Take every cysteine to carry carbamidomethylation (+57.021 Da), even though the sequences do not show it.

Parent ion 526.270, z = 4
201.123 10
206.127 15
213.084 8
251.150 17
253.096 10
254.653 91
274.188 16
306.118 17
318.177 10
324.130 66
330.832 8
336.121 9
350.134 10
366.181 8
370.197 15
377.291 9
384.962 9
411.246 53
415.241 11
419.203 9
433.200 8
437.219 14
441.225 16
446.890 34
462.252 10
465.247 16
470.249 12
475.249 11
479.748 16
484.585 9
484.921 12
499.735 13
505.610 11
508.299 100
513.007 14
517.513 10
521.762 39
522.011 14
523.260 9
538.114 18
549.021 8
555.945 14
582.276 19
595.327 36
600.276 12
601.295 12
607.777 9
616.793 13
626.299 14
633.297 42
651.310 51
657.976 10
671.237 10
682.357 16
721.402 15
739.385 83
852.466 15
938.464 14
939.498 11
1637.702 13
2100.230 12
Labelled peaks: {"y(4)": 508.30, "y(4) 2+": 254.65, "y(7)": 739.39, "b(3)": 324.13, "y(3)": 411.25, "b(6)": 651.31, "b(6)-H2O": 633.30, "precursor-H2O 4+": 521.76, "y(5)": 595.33, "y(12) 3+": 446.89, "b(10) 2+": 582.28, "internal-HI": 251.15, "b(3)-H2O": 306.12, "y(6)": 682.36, "y(17) 4+": 479.75, "internal-HIVD": 465.25, "y(2)": 274.19, "y(8)": 852.47, "y(3) 2+": 206.13, "y(7) 2+": 370.20, "precursor-NH3 4+": 522.01, "b(4)": 437.22, "y(15) 3+": 555.95, "b(11)-H2O 2+": 616.79, "b(9)-H2O 2+": 499.74, "y(9) 2+": 470.25, "y(13) 3+ isotope": 484.92, "y(11) 2+": 601.30, "y(9)": 939.50, "internal-DFS": 350.13, "internal-SL": 201.12, "b(4)-H2O": 419.20, "y(13) 3+": 484.59}
Putative peptide: EGHIVDIHDFSLGSSPHVR
Probability: 99%
PTMs: none | Chemical formula: C92H140N28O29 | Monoisotopic mass: 2101.0341 Da | Intensity explained: 75% | Cleavages seen: 14 of 18 | Source protein: CD109 antigen (CD109, Q6YHK3) | Protein's organism: Homo sapiens | Order taken from the database: E1-G2, V5-D6, D9-F10, V18-R19

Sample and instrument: The analysed material came from Homo sapiens. Sample conditions: material: exosomes (extracellular vesicles) from AML blasts; clinical group: acute myeloid leukemia; method: LC-MS/MS, Q Exactive. Precursors were fragmented using HCD.